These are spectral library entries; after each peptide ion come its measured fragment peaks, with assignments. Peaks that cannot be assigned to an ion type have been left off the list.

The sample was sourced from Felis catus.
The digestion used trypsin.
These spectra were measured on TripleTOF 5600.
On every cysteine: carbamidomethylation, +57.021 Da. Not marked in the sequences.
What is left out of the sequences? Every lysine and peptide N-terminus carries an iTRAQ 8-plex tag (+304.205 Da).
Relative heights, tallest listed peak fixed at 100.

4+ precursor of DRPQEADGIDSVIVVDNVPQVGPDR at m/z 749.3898
175.121,18 y1
214.120,4 internal-NV
226.119,20 internal-PQ
230.078,4 internal-DN
325.188,7 internal-VPQ
370.175,7 y3-17
382.210,4 internal-PQVG
420.236,8 b1
427.197,11 y4-17
444.221,19 y4
465.747,3 b5(2+)
526.256,6 y5-17
543.289,17 y5
558.780,20 b7(2+)
576.343,4 b2
654.313,3 y6-17
671.341,5 y6
751.366,7 y7-17
768.400,100 y7
850.936,5 b13(2+)
867.484,5 y8
902.476,3 y17-18(2+)
981.520,11 y9
1001.524,3 b6
1096.539,13 y10
1116.556,8 b7
1173.578,9 b8
1195.614,5 y11
1258.667,7 a9
1286.660,16 b9
1294.671,5 y12
1401.683,67 b10
1401.726,3 b24-18(2+)
1470.713,6 b11-18
1488.719,62 b11
1559.790,7 a12
1569.767,19 b12-18
1587.790,17 b12
Match probability: 99%

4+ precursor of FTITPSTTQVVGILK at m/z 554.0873
101.071,7 imm(Q)
316.188,7 internal-TIT
424.284,15 a1
451.315,100 y1
452.288,42 b1
535.309,73 b2-18
564.394,31 y2
638.412,12 a3
648.414,12 b3-18
666.420,28 b3
734.495,23 y4
749.442,21 b4-18
767.467,21 b4
833.589,13 y5
Match probability: 99%

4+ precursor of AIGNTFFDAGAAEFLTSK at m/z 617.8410
376.248,100 b1
451.326,83 y1
489.328,79 b2
538.357,69 y2
546.354,51 b3
639.407,35 y3
660.396,86 b4
743.437,46 b5-18
752.480,23 y4
761.435,44 b5
908.526,26 b6
1152.586,23 b8-18
Match probability: 90%

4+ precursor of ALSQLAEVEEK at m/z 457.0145
329.181,6 internal-LSQ
376.247,100 b1
451.314,40 y1
489.337,33 b2
548.376,7 a3
558.365,15 b3-18
562.349,12 y2-18
580.365,5 y2
686.419,13 b4-18
691.388,10 y3-18
704.420,46 b4
709.409,8 y3
817.512,10 b5
Match probability: 99%